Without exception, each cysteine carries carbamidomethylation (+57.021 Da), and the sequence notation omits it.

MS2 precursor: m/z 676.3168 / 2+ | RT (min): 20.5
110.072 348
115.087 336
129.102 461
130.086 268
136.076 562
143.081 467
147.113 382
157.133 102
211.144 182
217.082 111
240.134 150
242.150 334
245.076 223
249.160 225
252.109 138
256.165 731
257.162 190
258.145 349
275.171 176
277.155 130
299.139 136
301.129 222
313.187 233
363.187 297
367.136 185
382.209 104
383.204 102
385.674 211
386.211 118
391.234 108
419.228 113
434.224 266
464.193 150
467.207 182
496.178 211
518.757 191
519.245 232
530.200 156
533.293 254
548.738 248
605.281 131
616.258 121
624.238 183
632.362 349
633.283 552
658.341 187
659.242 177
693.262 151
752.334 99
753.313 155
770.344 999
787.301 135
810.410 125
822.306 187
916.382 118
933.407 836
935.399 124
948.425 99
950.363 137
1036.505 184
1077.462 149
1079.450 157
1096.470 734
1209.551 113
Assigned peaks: 110.07 -> imm H; 115.09 -> a2; 129.10 -> y1-H2O; 130.09 -> y1-NH3; 136.08 -> imm Y; 143.08 -> b2; 147.11 -> y1; 217.08 -> internal DE-CO; 245.08 -> internal DE; 249.16 -> internal IY-CO; 252.11 -> internal HN; 256.17 -> b3; 257.16 -> y2-H2O; 258.15 -> y2-NH3; 275.17 -> y2; 277.16 -> internal IY; 301.13 -> internal YH; 367.14 -> internal HND; 385.67 -> y6++; 391.23 -> a4; 419.23 -> b4; 464.19 -> internal YYH; 467.21 -> y7++; 496.18 -> internal HNDE; 519.25 -> y4; 530.20 -> internal YHND; 548.74 -> y8++; 605.28 -> y9++; 616.26 -> y5-NH3; 633.28 -> y5; 752.33 -> y6-H2O; 753.31 -> y6-NH3; 770.34 -> y6; 916.38 -> y7-NH3; 933.41 -> y7; 948.43 -> b8; 1077.46 -> b9; 1079.45 -> y8-NH3; 1096.47 -> y8; 1209.55 -> y9
Best candidate: AAIYYHNDEQK
Estimated probability: 99%
Not ruled out: nothing close
Mods: none; Formula: C60H86N16O20; Monoisotopic mass: 1350.6204 Da; Precursor error: -1.0 ppm; Share of listed intensity explained: 72%; Cleavages seen: 9 of 10; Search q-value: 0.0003; Taxon: Bacillus amyloliquefaciens; Observed mass: 1350.619 Da

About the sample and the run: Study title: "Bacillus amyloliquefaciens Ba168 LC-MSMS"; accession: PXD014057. Organism: Bacillus amyloliquefaciens. Shotgun proteomic profiling of the secreted proteins of the biocontrol strain Bacillus amyloliquefaciens Ba168 to identify antimicrobial proteins active against apple blue mold (Penicillium expansum). A single culture supernatant protein sample was analysed; no comparative groups. Culture supernatant proteins precipitated with ammonium sulfate, FASP digestion with trypsin, C18 desalting; nanoLC-MS/MS on C18 (60 min gradient) with Q Exactive, positive mode, data-dependent top10 HCD. Sample details: strain: Ba168 (CGMCC 6462); material: culture supernatant proteins; medium: inorganic nitrogen medium (glucose, ammonium sulfate); time: 72 h; extract: ammonium sulfate precipitate, tryptic digest. Cleavage enzyme: trypsin. Source instrument: Q Exactive.